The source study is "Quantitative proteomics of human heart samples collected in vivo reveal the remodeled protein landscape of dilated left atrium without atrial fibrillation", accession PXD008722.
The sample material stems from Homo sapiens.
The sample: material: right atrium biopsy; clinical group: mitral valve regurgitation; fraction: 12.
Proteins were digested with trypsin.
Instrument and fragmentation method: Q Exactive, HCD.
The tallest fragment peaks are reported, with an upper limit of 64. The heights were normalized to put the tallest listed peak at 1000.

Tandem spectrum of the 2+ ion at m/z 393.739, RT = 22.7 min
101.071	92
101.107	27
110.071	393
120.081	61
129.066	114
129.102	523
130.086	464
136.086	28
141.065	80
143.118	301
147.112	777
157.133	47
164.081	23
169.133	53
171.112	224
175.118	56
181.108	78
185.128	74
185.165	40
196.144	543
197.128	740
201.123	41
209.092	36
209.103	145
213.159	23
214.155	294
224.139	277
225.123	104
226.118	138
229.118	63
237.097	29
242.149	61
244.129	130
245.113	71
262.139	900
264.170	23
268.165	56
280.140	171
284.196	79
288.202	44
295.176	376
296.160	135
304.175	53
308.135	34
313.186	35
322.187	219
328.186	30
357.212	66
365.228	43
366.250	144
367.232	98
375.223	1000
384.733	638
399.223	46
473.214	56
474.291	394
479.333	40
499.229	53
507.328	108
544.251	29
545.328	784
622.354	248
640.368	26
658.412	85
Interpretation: QLAVLDK (prob. 0.99)
Molecular formula: C35H63N9O11; Bonds covered: 6 of 6; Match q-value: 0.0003; Species: Homo sapiens; Observed mass: 785.463 Da; Stretches of unproven order: none
Marked peaks: y1 (147.112), y2 (262.139), y3 (375.223), y4 (474.291), y5 (545.328), y6 (658.412), b2 (242.149), b3 (313.186), b6 (640.368), y1-18 (129.102), y1-17 (130.086), y2-18 (244.129), y2-17 (245.113), y3-18 (357.212), b2-18 (224.139), b2-17 (225.123), b3-18 (295.176), b3-17 (296.160), b5-18 (507.328), b6-18 (622.354), a1 (101.071), a2 (214.155), prec-18^2+ (384.733), internal-AV-28 (143.118), internal-LA-28 (157.133), internal-AV (171.112), internal-LA (185.128), internal-VL-28 (185.165), internal-LD-28 (201.123), internal-VL (213.159), internal-LD (229.118), internal-LAV (284.196), internal-VLD (328.186), internal-AVLD (399.223), K immonium (101.107)